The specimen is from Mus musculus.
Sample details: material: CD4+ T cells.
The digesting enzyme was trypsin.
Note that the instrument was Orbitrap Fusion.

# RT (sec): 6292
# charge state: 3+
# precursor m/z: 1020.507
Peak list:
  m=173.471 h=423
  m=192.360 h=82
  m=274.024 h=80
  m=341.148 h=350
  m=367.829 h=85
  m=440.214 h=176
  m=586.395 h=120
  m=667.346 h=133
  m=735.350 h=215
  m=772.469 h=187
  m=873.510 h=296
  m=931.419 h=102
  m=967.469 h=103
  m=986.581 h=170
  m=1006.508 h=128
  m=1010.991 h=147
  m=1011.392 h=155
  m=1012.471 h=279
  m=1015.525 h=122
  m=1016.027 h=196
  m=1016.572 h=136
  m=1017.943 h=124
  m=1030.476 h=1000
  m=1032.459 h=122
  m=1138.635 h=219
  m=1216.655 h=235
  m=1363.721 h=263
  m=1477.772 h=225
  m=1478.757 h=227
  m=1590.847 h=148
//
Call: KEAVGDDESVPENVLNFDDLTADALAALK (90%)
Modified residues: none
Calculated monoisotopic mass: 3058.4983 Da
Matched intensity: 70%
Backbone bonds with an ion: 10 of 28
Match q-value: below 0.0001
Organism: Mus musculus
Observed mass: 3058.499 Da
Stretches of unproven order: K1-S9, P11-V14, A22-D23, A24-K29
Peak labels:
mz,ion
341.148,internal PEN
440.214,internal VPEN
586.395,y6
667.346,internal PENVLN
735.350,b14++
772.469,y8
873.510,y9
931.419,b9
986.581,y10
1006.508,y19-H2O++
1012.471,b10-H2O
1015.525,y19++
1016.027,y19++ 13C
1030.476,b10
1216.655,y12
1363.721,y13
1477.772,y14
1590.847,y15